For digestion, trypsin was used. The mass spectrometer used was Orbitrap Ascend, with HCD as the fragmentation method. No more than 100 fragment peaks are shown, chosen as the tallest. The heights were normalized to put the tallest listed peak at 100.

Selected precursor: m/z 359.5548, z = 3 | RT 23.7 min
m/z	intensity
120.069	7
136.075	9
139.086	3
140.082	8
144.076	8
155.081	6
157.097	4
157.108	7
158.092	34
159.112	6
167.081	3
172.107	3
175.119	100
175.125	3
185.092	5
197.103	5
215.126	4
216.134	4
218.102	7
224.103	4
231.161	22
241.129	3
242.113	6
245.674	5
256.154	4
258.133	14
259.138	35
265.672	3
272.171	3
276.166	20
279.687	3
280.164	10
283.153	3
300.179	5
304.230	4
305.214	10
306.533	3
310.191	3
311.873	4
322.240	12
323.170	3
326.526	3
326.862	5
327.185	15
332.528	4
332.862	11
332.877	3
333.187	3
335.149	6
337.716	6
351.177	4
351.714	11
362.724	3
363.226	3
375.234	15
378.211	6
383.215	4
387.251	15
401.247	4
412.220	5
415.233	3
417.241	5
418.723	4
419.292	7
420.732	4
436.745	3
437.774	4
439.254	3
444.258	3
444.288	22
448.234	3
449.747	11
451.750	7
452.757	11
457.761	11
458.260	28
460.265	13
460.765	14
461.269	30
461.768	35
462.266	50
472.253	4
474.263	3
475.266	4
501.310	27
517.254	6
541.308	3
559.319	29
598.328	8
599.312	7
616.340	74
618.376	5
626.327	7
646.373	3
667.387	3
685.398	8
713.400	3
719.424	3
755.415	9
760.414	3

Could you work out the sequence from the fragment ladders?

The neutral mass of the precursor (m/z 359.5548, 3+) is 1075.643 Da.

Starting from water plus a proton (19.018), the y series reads from the C-terminus:
y1 175.119: +156.101 = R
y2 276.166: +101.047 = T
y3 375.234: +99.068 = V
y4 462.266: +87.032 = S
y5 559.319: +97.053 = P
y6 616.340: +57.021 = G
Final y -> MH+: 460.31 = R with the terminal +304.21

Matched peptide: [TMTpro]-RGPSVTR. Calculated mass: 1075.642 Da.

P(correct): 99%
Fragment matches: 155.081 int GP | 157.097 int PS-CO | 157.108 y1-H2O | 158.092 y1-NH3 | 167.081 int PS-H2O | 175.119 y1 | 185.092 int PS | 224.103 int GPS-H2O | 231.161 b1(2+) | 242.113 int GPS | 259.138 y2-NH3 | 276.166 y2 | 280.164 y5(2+) | 305.214 whole tag | 351.714 b4(2+) | 375.234 y3 | 401.247 b5(2+) | 444.258 y4-H2O | 462.266 y4 | 501.310 b2-NH3 | 541.308 y5-H2O | 559.319 y5 | 598.328 y6-H2O | 599.312 y6-NH3 | 616.340 y6 | 685.398 b4-NH3